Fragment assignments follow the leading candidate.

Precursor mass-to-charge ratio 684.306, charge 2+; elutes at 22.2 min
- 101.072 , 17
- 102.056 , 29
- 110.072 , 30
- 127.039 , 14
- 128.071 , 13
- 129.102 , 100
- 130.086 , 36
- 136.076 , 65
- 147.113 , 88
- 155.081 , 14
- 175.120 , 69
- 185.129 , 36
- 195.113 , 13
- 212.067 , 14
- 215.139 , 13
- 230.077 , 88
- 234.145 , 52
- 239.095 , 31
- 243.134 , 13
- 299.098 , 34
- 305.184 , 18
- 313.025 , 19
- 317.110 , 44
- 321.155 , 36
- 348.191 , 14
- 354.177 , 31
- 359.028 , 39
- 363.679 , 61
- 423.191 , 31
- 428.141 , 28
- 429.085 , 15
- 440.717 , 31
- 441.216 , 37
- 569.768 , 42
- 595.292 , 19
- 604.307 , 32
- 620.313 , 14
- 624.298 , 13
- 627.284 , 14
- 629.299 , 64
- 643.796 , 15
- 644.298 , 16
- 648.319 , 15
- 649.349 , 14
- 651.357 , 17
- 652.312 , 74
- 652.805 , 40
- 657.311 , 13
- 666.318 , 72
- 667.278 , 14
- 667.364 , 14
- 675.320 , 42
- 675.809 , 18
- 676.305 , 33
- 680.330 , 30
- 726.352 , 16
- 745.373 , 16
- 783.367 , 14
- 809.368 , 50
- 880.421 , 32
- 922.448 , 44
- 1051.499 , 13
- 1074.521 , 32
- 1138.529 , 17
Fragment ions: 147.113 (y1 +K), 423.191 (y3 +M(+15.99)E), 680.330 (y5 +EK), 809.368 (y6 +E), 922.448 (y7 +L), 1051.499 (y8 +E), 1138.529 (y9 +S), 569.768 (y9²⁺), 230.077 (b2 +DN), 317.110 (b3 +S), 129.102 (y1-H2O), 130.086 (y1-NH3), 745.373 (y6-CH4SO), 212.067 (b2-H2O), 299.098 (b3-H2O), 428.141 (b4-H2O), 102.056 (imm(E))
Interpretation: DNSELEEKM(+15.99)EK - high
Modifications: oxidation on M9 | Molecular formula: C54H90N14O25S | Calculated mass: 1366.5922 Da | Cleavages seen: 7 of 10 | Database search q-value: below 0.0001 | Source protein: DNA repair protein RAD50 (RAD50, Q92878) | Position in protein: 285-295 | Observed mass: 1366.597 Da

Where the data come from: Organism of origin: Homo sapiens. The peptides result from digestion with trypsin. Acquired on Q Exactive Plus with HCD.